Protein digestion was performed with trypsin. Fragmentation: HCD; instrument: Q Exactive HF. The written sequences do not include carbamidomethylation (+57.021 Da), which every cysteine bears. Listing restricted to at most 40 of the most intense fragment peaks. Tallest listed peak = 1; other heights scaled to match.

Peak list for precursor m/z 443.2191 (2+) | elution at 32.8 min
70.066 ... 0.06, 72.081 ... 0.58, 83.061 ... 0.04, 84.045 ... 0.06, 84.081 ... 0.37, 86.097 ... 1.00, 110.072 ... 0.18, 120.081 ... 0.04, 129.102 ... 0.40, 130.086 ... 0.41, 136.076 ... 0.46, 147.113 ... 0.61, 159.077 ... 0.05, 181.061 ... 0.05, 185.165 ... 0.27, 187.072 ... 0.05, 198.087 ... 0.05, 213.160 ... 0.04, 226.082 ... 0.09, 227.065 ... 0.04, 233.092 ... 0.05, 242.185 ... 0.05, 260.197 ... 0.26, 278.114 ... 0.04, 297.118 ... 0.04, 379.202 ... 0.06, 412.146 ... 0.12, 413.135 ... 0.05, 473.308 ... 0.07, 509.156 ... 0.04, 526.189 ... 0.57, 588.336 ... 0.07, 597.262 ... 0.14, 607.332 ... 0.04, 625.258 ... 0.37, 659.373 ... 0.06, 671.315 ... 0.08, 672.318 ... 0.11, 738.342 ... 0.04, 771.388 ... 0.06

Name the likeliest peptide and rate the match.
[-17.0265]-QDADNVLK
Conf.: 0.99

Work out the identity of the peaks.
72.081 = Imm-V | 84.045 = a1 | 84.081 = Imm-K-NH3 | 86.097 = Imm-L/I | 129.102 = y1-H2O | 130.086 = y1-NH3 | 147.113 = y1 | 159.077 = internal DA-CO | 185.165 = internal VL-CO | 187.072 = internal DA | 213.160 = internal VL | 227.065 = b2 | 242.185 = y2-H2O | 260.197 = y2 | 413.135 = b4 | 473.308 = y4 | 588.336 = y5 | 659.373 = y6